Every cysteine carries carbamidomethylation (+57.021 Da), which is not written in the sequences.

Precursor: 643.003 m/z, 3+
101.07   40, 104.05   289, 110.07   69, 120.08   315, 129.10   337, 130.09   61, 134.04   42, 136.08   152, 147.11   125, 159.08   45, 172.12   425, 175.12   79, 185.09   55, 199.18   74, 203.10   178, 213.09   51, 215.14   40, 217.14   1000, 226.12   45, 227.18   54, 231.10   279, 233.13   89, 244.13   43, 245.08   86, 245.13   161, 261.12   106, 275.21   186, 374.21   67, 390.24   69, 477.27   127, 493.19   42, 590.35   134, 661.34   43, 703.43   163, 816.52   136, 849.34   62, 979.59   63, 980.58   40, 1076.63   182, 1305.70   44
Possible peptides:
1) MITEFDNPYILLSDKK [confident]
PTMs: none | Theoretical neutral mass: 1925.9809 Da | Matched intensity: 82% | Bonds covered: 11 of 15 | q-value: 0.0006 | Order not shown by the fragments: M1-I2, T3-F5, D6-N7
Identified fragments:
104.05  imm M
120.08  imm F
129.10  y1-H2O
130.09  y1-NH3
136.08  imm Y
147.11  y1
199.18  int IL-CO
203.10  int TE-CO
213.09  int TE-H2O
215.14  int IT
217.14  a2
227.18  int IL
231.10  int TE
233.13  int PY-CO
244.13  int DK
245.13  b2
261.12  int PY
275.21  y2
374.21  int PYI
390.24  y3
477.27  y4
493.19  int TEFD
590.35  y5
703.43  y6
816.52  y7
979.59  y8
1076.63  y9
1305.70  y11

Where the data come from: Enzymatic digestion was performed using trypsin. The peptide ions were fragmented by HCD; the mass spectrometer was Q Exactive Plus.